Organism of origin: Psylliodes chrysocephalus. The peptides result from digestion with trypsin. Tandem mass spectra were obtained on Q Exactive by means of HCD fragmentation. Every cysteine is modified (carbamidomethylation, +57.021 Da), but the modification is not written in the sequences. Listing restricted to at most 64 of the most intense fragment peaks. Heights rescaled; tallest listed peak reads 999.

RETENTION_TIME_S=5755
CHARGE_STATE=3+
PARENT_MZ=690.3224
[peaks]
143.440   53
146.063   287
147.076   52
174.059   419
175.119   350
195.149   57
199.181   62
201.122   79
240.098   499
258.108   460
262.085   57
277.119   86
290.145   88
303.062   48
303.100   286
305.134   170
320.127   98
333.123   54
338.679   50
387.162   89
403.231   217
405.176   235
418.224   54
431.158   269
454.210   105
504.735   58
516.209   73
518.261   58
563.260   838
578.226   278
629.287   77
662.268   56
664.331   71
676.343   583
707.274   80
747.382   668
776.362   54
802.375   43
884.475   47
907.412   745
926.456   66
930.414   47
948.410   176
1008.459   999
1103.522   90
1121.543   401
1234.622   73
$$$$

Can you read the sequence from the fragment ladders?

The precursor m/z of 690.3224 at charge 3+ translates to a neutral mass of 2067.945 Da.

y series from the C-terminal end, starting value H2O + H+ (19.018):
y1 175.119: +156.101 = R
y2 290.145: +115.026 = D
y3 403.231: +113.086 = L/I
y4 563.260: +160.029 = C(+57.02)
y5 676.343: +113.083 = L/I
y6 747.382: +71.039 = A
y7 907.412: +160.030 = C(+57.02)
y8 1008.459: +101.047 = T
y9 1121.543: +113.084 = L/I
y10 1234.622: +113.079 = L/I
Beyond the last y ion, up to the whole peptide (MH+): 834.33 = a gap of unknown composition

b fragments, read from the N-terminus, starting with one proton (1.007):
b1 174.059: +173.052 = M with the terminal +42.01
b2 303.100: +129.041 = E
b3 431.158: +128.058 = Q
b4 578.226: +147.068 = F
b5 707.274: +129.048 = E
b7 948.410: +241.136 = tentatively L/I + Q, order unknown

Between the cleavages of b 707.274 and y 1234.622, by the precursor mass: 128.06 = Q

The spectrum matches (ac)-MEQFEQLLTCAICLDR, whose calculated mass is 2067.943 Da. The mass differences alone cannot distinguish L from I.

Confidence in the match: near certain, 99%
Marked peaks: 146.063 [a1], 174.059 [b1], 175.119 [y1], 240.098 [int EQ-H2O], 258.108 [int EQ], 262.085 [int TC], 277.119 [int FE], 290.145 [y2], 303.100 [b2], 333.123 [int TCA], 338.679 [y5(2+)], 403.231 [y3], 405.176 [int EQF], 431.158 [b3], 454.210 [y7(2+)], 504.735 [y8(2+)], 518.261 [int FEQL], 563.260 [y4], 578.226 [b4], 676.343 [y5], 707.274 [b5], 747.382 [y6], 907.412 [y7], 930.414 [b7-H2O], 948.410 [b7], 1008.459 [y8], 1103.522 [y9-H2O], 1121.543 [y9], 1234.622 [y10]